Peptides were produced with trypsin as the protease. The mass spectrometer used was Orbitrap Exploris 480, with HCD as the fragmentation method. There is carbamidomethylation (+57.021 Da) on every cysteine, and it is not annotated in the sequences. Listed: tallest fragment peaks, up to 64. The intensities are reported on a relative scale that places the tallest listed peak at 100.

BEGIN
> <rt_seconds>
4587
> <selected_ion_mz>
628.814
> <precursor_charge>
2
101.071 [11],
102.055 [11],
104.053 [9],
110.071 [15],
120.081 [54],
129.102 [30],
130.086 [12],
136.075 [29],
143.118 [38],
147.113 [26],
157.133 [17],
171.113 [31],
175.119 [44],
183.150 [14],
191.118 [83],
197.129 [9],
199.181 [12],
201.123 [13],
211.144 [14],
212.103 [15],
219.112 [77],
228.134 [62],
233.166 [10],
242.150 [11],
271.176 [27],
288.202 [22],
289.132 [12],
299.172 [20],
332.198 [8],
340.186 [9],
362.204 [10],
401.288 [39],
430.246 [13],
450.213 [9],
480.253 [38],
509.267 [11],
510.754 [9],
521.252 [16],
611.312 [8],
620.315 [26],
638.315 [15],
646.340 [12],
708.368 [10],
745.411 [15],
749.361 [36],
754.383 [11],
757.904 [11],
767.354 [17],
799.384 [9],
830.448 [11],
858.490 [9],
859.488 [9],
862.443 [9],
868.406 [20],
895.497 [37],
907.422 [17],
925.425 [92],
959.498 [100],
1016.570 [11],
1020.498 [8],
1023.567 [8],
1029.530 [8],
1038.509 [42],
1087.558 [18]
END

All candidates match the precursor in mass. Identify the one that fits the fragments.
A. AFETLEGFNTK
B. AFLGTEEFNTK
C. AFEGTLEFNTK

The answer is B. Matched b and y ion counts: 5 for A, 10 for B and 6 for C.

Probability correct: 0.99
Assignments:
- imm. E, 102.055
- imm. F, 120.081
- y1-H2O, 129.102
- y1-NH3, 130.086
- y1, 147.113
- a2, 191.118
- b2, 219.112
- b3, 332.198
- y3, 362.204
- y4, 509.267
- y9-H2O(2+), 510.754
- y5, 638.315
- y6, 767.354
- y7, 868.406
- y8-H2O, 907.422
- y8, 925.425
- y9-H2O, 1020.498
- y9, 1038.509
Probably co-isolated: AVGAPIEVAGM(ox)AR/2 at m/z 629.33, with b2 171.113, y1 175.119, b3 228.134, b4 299.172, y4 450.213, y5 521.252, y6 620.315, y7 749.361, y8 862.443, y9 959.498, y11 1087.558